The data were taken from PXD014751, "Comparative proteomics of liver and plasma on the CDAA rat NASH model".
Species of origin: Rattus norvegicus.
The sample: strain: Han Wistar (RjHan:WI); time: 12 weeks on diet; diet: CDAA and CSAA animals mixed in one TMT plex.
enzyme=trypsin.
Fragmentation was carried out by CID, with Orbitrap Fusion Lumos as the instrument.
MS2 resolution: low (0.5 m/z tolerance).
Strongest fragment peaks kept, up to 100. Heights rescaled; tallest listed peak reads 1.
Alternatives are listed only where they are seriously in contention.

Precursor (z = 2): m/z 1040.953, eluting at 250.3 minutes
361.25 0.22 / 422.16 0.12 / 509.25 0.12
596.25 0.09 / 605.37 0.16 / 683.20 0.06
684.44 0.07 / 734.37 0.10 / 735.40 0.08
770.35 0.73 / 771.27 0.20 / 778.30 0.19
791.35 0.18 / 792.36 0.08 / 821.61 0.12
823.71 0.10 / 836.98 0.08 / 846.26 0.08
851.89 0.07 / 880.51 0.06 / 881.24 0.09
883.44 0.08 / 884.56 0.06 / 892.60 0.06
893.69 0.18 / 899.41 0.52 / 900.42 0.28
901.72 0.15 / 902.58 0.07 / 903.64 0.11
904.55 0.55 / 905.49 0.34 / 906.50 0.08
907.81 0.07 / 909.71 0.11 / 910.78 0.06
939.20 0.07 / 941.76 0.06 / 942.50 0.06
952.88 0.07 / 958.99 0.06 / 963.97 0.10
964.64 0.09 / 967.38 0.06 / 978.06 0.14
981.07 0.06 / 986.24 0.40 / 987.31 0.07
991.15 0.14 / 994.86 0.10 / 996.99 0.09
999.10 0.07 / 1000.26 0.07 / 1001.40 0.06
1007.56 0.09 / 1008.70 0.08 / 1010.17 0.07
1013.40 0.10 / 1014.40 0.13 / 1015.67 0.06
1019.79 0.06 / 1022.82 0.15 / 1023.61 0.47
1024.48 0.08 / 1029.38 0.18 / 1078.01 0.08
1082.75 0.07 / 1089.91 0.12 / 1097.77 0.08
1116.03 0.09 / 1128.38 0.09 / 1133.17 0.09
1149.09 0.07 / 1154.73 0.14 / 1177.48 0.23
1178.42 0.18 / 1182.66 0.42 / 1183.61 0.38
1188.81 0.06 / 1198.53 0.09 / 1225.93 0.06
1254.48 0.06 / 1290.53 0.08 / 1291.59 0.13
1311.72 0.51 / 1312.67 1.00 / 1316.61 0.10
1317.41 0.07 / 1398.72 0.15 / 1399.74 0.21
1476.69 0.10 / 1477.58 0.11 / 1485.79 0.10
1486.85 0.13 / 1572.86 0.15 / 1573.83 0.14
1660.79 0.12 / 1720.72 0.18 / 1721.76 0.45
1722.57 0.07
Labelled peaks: y3 +C(+57.02)GW 422.16 | y4 +S 509.25 | y5 +S 596.25 | y6 +S 683.20 | y7 +S 770.35 | y8 +E 899.41 | y10 +MF 1177.48 | y11 +L 1290.53 | y13 +GE 1476.69 | y15 +PF 1720.72 | b1 +(+229.16)-M 361.25 | b3 +PF 605.37 | b5 +GE 791.35 | b6 +L 904.55 | b8 +MF 1182.66 | b9 +E 1311.72 | b10 +S 1398.72 | b11 +S 1485.79 | b12 +S 1572.86 | a7 1007.56 | y7 isotope 771.27 | b5 isotope 792.36 | y8 isotope 900.42 | b6 isotope 905.49 | y10 isotope 1178.42 | b8 isotope 1183.61 | b12 isotope 1573.83
Assignment: (+229.16)-MPFGELMFESSSSC(+57.02)GW
How sure: very high
Alternatives: none close
PTMs: a TMT 6/10/11-plex tag on the N-terminus and carbamidomethylation on C14 | Chemical formula: C89[13C]4H134N19[15N]O28S3 | Calculated mass: 2079.8943 Da | Share of listed intensity explained: 42% | Specificity: one end was not made by the enzyme | Order not fixed by the main ion series: P2-F3, G4-E5, M7-F8, C14-W16